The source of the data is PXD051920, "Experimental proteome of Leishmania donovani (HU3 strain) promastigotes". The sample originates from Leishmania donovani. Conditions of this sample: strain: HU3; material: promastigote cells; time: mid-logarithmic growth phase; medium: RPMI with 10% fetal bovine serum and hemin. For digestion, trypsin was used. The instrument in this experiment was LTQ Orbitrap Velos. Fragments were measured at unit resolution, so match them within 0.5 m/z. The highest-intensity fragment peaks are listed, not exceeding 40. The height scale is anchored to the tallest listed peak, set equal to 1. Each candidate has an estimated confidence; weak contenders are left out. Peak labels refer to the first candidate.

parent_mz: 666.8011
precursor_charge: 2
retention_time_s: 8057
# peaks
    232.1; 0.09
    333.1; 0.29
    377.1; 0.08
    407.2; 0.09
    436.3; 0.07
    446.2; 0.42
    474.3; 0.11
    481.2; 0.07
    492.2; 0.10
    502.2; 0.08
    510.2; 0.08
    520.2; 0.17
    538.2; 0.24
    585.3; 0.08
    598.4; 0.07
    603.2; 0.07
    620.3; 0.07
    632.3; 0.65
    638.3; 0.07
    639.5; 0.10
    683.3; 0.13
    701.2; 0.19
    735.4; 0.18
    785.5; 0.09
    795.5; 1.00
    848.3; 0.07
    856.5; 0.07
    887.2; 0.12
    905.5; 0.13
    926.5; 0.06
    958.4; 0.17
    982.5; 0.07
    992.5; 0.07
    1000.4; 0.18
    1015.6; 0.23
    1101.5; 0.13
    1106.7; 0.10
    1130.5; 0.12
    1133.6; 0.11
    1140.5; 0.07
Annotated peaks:
- 795.5: y6
- 632.3: y5
- 446.2: y4
- 333.1: y3
- 538.2: b5
- 1015.6: y8
- 701.2: b6
- 1000.4: b8
- 958.4: y7
- 520.2: b5-H2O
- 1101.5: b9
- 683.3: b6-H2O
- 887.2: b7
- 1130.5: y9
- 232.1: y2
- 510.2: a5
- 982.5: b8-H2O
- 1140.5: b10-H2O
Peptide: DSDGYYWITGR, very strong
Modifications: none
Theoretical neutral mass: 1331.5782 Da
Intensity explained: 69%
Bonds covered: 8 of 10
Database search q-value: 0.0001
Measured neutral mass: 1331.588 Da
Order not shown by the fragments: D1-S2, G10-R11